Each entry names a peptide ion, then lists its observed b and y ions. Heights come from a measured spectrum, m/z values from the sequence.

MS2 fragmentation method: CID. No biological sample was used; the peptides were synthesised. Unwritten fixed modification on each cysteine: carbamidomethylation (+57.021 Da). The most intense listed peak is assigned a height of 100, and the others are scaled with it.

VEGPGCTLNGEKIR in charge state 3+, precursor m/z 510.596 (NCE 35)
175.12	1	y1
229.12	10	b2
273.17	1	y4 2+
286.14	2	b3
288.20	1	y2
301.68	1	y5 2+
358.71	1	y6 2+
383.19	1	b4
416.30	1	y3
440.21	1	b5
465.77	3	y8 2+
545.34	1	y4
545.79	1	y9 2+
574.30	2	y10 2+
600.24	1	b6
602.36	1	y5
621.79	1	b12 2+
622.82	11	y11 2+
651.34	100	y12 2+
678.33	1	b13 2+
701.29	1	b7
715.86	13	y13 2+
716.40	13	y6
814.38	1	b8
829.49	1	y7
930.54	1	y8
1090.57	1	y9
1114.48	1	b11

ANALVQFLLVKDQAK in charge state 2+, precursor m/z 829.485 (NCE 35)
257.12	15	b3
346.21	12	y3
370.21	14	b4
401.25	1	y7 2+
461.24	44	y4
469.28	12	b5
531.32	2	y9 2+
589.33	60	y5
595.35	7	y10 2+
597.34	6	b6
599.37	4	b11 2+
644.88	21	y11 2+
688.40	57	y6
701.43	28	y12 2+
720.91	2	b13 2+
736.95	29	y13 2+
744.40	12	b7
756.43	7	b14 2+
793.97	6	y14 2+
801.48	81	y7
857.49	15	b8
914.57	62	y8
970.57	21	b9
1061.64	80	y9
1069.64	25	b10
1189.69	100	y10
1197.74	1	b11
1288.76	55	y11
1312.76	29	b12
1401.85	6	y12
1440.82	10	b13
1472.88	3	y13
1511.86	10	b14
1586.93	1	y14

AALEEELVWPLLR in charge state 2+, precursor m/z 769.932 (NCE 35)
256.17	1	b3
288.20	1	y2
385.21	1	b4
401.29	1	y3
498.34	88	y4
513.31	1	y8 2+
514.25	2	b5
642.35	1	y10 2+
643.29	5	b6
684.42	100	y5
698.90	3	y11 2+
734.41	1	y12 2+
756.38	18	b7
783.49	21	y6
855.45	74	b8
896.57	9	y7
1025.61	5	y8
1041.53	72	b9
1138.58	1	b10
1154.66	4	y9
1251.66	1	b11
1283.70	1	y10
1364.75	7	b12
1396.78	1	y11

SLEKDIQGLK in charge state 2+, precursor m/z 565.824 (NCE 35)
201.12	26	b2
260.20	17	y2
287.15	3	b5 2+
317.22	37	y3
330.17	19	b3
337.20	7	y6 2+
401.25	22	y7 2+
407.72	15	b7 2+
436.23	19	b8 2+
445.28	31	y4
458.26	25	b4
465.77	86	y8 2+
492.77	20	b9 2+
522.31	25	y9 2+
558.36	69	y5
573.29	29	b5
673.39	100	y6
686.37	24	b6
801.48	89	y7
814.43	28	b7
871.45	83	b8
930.53	69	y8
984.54	41	b9
1043.61	1	y9

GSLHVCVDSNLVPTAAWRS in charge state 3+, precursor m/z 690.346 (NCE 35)
198.11	1	b4 2+
224.62	1	y3 2+
258.14	1	b3
260.14	1	y4 2+
262.15	1	y2
327.66	1	b6 2+
346.18	1	y6 2+
377.19	1	b7 2+
394.71	43	y7 2+
395.20	43	b4
444.24	5	y8 2+
448.23	5	y3
478.22	1	b9 2+
494.27	2	b5
500.78	2	y9 2+
519.27	5	y4
535.24	3	b10 2+
590.30	7	y5
591.78	28	b11 2+
601.32	4	y11 2+
641.32	88	b12 2+
654.30	3	b6
658.83	5	y12 2+
708.37	1	y13 2+
740.37	2	b14 2+
753.37	1	b7
775.89	6	b15 2+
788.38	100	y14 2+
788.40	100	y7
811.40	6	b16 2+
837.92	1	y15 2+
868.40	3	b8
887.47	8	y8
904.44	6	b17 2+
906.45	1	y16 2+
955.43	1	b9
962.99	3	y17 2+
982.49	1	b18 2+
1000.56	1	y9
1006.50	1	y18 2+
1069.47	1	b10
1114.60	1	y10
1182.56	4	b11
1201.63	1	y11
1281.63	14	b12

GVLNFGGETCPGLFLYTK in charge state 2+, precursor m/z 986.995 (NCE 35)
384.22	3	b4
411.22	15	y3
524.31	21	y4
531.29	9	b5
549.79	1	y9 2+
588.31	2	b6
600.31	2	y10 2+
645.34	2	b7
664.83	1	y11 2+
671.38	38	y5
693.34	1	y12 2+
721.85	2	y13 2+
774.38	8	b8
784.46	4	y6
795.39	7	y14 2+
841.48	6	y7
852.41	28	y15 2+
875.43	9	b9
908.95	38	y16 2+
938.53	100	y8
958.48	1	y17 2+
1035.46	22	b10
1098.57	43	y9
1132.51	1	b11
1189.53	2	b12
1199.61	48	y10
1302.61	21	b13
1328.66	11	y11
1385.68	19	y12
1442.70	61	y13
1449.68	12	b14
1562.77	13	b15
1589.77	16	y14
1703.81	3	y15
1725.83	8	b16
1816.89	1	y16
1826.88	3	b17

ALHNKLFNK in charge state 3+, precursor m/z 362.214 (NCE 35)
131.08	1	y2 2+
147.11	3	y1
185.13	7	b2
204.62	1	y3 2+
261.16	9	y2
261.16	9	y4 2+
282.67	3	b5 2+
322.19	4	b3
325.21	7	y5 2+
339.21	13	b6 2+
382.23	8	y6 2+
408.22	15	y3
412.74	1	b7 2+
436.23	2	b4
450.76	100	y7 2+
469.76	1	b8 2+
507.30	11	y8 2+
521.31	5	y4
564.33	4	b5
649.40	1	y5
677.41	1	b6
763.45	1	y6
824.48	1	b7
900.51	1	y7

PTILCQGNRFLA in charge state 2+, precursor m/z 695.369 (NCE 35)
199.11	1	b2
203.14	1	y2
312.19	8	b3
339.19	1	y6 2+
350.21	2	y3
403.22	1	y7 2+
425.28	7	b4
483.23	1	y8 2+
506.31	10	y4
520.77	34	b9 2+
585.31	52	b5
594.30	100	b10 2+
596.32	2	y10 2+
620.35	7	y5
646.84	2	y11 2+
650.85	100	b11 2+
677.37	26	y6
713.37	4	b6
770.39	2	b7
805.43	12	y7
884.43	3	b8
965.46	32	y8
1040.53	9	b9
1078.55	19	y9
1187.60	5	b10
1191.63	7	y10
1292.68	1	y11

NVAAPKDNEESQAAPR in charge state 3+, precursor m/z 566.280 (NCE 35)
175.12	1	y1
214.12	6	b2
272.17	2	y2
285.16	3	b3
315.17	1	y6 2+
343.21	4	y3
356.19	3	b4
379.69	1	y7 2+
405.71	1	b8 2+
414.25	4	y4
444.21	1	y8 2+
453.25	1	b5
470.23	1	b9 2+
501.24	1	y9 2+
534.75	2	b10 2+
542.30	1	y5
558.75	1	y10 2+
578.27	1	b11 2+
581.34	1	b6
622.80	1	y11 2+
629.34	2	y6
642.30	3	b12 2+
671.32	13	y12 2+
677.82	8	b13 2+
696.37	1	b7
706.84	10	y13 2+
713.33	4	b14 2+
742.36	100	y14 2+
758.38	1	y7
761.86	1	b15 2+
791.89	1	y15 2+
810.41	1	b8
887.42	1	y8
939.45	1	b9
1001.46	1	y9
1068.50	1	b10
1116.49	1	y10
1155.53	1	b11
1283.59	1	b12